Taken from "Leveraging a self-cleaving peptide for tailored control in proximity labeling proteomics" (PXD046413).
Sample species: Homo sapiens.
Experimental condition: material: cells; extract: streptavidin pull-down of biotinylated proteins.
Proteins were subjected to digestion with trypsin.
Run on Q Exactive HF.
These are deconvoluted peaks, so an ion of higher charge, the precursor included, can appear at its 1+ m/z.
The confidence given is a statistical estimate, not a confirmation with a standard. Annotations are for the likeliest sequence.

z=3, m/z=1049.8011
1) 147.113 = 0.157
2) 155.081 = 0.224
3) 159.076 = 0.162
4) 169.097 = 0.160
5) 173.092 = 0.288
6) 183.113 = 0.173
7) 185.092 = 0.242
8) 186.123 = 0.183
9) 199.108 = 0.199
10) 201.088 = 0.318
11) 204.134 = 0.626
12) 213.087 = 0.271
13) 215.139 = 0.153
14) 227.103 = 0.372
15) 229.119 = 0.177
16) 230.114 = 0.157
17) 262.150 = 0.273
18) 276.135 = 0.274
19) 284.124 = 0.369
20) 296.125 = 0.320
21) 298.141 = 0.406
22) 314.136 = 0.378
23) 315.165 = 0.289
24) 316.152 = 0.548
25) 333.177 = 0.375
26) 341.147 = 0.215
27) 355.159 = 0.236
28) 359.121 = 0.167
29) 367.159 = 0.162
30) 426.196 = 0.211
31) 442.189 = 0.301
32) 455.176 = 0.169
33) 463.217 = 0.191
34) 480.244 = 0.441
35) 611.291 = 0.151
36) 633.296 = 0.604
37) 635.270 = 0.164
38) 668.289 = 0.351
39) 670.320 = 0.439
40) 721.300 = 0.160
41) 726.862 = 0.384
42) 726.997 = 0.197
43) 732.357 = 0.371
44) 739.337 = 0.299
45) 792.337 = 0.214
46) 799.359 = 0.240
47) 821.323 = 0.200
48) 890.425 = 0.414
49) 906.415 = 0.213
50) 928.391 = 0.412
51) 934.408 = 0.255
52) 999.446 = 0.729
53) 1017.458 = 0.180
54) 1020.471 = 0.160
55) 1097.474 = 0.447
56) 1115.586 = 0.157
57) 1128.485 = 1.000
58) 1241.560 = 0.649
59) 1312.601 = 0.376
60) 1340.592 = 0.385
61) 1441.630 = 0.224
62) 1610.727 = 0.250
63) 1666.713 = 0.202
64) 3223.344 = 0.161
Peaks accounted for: {"y9": 1128.49, "y8": 999.45, "y10": 1241.56, "y2": 204.13, "b3": 316.15, "b9": 1097.47, "y4": 480.24, "y5": 670.32, "y7": 928.39, "b3-H2O": 298.14, "internal PDT": 314.14, "y11": 1312.60, "y3": 333.18, "internal PE": 227.10, "internal GPE": 284.12, "internal PDT-H2O": 296.13, "internal EA": 201.09, "internal PDTAG": 442.19, "y3-H2O": 315.17, "internal TA": 173.09, "internal FQ": 276.14, "internal PD": 213.09, "b8": 934.41, "internal PD-CO": 185.09, "y6": 799.36, "internal AGPE": 355.16, "internal GP": 155.08, "a8": 906.42, "b7": 821.32, "internal PE-CO": 199.11, "b4": 463.22, "y2-H2O": 186.12, "y19-NH3 2+": 1017.46, "internal DL": 229.12, "internal QDD": 359.12, "y1": 147.11, "internal TAG": 230.11}
Hits: {"SDLFQDDLYPDTAGPEAALEAEEW[Trp->Kynurenin]FEGK": "90%"}
Modified residues: oxidation to kynurenine on W24; Chemical formula: C140H199N31O52; Calculated mass: 3146.3880 Da; Bond coverage: 16 of 27; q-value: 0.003; Protein: Coronin-1C (CORO1C, Q9ULV4); Neutral mass: 3146.381 Da; Residues whose order the peaks leave open: S1-L3, Q5-D7, P10-A17